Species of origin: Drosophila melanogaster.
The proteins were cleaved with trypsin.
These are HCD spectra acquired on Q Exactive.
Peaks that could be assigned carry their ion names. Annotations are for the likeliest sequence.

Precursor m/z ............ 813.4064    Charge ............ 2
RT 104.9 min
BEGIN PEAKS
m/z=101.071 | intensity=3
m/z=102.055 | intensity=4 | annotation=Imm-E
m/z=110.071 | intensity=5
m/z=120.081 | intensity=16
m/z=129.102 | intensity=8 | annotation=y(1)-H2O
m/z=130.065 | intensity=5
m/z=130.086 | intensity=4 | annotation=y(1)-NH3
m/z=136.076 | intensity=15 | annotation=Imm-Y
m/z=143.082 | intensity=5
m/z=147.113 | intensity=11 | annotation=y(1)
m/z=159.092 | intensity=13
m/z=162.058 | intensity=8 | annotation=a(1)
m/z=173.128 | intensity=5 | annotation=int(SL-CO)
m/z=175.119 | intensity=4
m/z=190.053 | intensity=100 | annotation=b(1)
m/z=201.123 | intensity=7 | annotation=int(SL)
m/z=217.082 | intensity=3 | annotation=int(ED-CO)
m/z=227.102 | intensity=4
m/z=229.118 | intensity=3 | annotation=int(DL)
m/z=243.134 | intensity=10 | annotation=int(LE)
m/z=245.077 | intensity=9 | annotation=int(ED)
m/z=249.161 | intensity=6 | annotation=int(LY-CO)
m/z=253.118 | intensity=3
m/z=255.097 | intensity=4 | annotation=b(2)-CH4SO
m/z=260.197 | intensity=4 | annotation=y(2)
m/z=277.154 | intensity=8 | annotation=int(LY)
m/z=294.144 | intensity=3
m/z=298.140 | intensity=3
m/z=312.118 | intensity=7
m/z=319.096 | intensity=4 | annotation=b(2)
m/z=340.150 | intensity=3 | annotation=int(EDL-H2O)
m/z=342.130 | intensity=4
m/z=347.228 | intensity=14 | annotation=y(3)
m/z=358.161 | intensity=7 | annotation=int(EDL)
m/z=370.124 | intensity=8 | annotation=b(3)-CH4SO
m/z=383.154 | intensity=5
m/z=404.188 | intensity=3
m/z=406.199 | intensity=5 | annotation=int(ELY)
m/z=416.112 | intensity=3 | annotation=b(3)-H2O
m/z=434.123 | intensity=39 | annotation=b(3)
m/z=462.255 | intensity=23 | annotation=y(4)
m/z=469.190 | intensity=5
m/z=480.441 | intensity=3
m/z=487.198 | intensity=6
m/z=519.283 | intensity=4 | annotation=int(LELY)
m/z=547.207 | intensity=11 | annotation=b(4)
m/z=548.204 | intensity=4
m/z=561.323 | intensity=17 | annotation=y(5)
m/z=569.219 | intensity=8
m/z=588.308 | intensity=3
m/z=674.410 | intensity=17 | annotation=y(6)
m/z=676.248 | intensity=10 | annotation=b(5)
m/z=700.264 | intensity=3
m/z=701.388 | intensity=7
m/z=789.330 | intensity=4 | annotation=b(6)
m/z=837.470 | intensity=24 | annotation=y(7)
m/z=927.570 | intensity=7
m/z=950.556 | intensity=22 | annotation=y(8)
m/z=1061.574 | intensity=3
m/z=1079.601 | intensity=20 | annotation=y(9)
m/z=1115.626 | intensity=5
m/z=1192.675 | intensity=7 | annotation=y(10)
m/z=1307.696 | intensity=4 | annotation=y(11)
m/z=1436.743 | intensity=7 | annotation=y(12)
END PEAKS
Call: [Acetyl]-M[Oxidation]EDLELYLVDSLK (high, 99%)
Chemical formula: C72H116N14O26S | Calculated mass: 1624.7906 Da | Precursor error: +4.7 ppm | Explained intensity: 77% | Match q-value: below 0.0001 | Precursor neutral mass: 1624.798 Da